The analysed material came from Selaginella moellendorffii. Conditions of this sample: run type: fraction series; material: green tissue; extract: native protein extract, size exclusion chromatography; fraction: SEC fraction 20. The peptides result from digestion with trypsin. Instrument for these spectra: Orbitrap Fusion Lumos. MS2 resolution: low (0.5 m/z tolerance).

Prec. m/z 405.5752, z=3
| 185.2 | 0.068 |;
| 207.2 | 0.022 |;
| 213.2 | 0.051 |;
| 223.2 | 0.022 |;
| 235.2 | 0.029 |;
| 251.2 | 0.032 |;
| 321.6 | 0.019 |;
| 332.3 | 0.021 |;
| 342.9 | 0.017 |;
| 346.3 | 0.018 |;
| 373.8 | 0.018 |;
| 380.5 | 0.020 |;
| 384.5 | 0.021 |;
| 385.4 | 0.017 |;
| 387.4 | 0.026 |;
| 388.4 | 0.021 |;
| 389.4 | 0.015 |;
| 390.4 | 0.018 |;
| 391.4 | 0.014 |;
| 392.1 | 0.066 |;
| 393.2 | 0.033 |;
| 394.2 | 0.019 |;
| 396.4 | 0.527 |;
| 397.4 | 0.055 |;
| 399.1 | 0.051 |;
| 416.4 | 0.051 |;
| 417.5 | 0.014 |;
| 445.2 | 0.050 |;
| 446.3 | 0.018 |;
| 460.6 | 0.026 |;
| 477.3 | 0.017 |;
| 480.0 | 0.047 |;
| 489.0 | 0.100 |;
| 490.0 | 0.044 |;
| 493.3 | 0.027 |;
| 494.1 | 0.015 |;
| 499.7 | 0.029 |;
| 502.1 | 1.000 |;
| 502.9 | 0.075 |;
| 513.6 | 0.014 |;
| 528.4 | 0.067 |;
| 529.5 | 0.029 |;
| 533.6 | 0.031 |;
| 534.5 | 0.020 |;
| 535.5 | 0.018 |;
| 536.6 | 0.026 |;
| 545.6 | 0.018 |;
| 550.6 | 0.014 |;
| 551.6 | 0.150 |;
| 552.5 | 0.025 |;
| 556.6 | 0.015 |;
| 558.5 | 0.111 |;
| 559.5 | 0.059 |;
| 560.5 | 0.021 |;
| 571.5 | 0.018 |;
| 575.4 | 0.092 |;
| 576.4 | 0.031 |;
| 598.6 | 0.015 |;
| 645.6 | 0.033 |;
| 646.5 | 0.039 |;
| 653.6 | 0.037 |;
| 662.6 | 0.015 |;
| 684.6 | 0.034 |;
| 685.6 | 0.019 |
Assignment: LVNEITELKR
Confidence: almost certain, 99%
Modifications: none; Formula: C53H95N15O17; Monoisotopic mass: 1213.7030 Da; Mass error: +0.6 ppm; Matched intensity: 38%; Measured neutral mass: 1213.704 Da
Fragment matches: a2 (185.2), b2 (213.2), y6^2 (380.5), y3 (416.4), y3+i (417.5), y8^2 (502.1), y9^2 (551.6), y5 (646.5)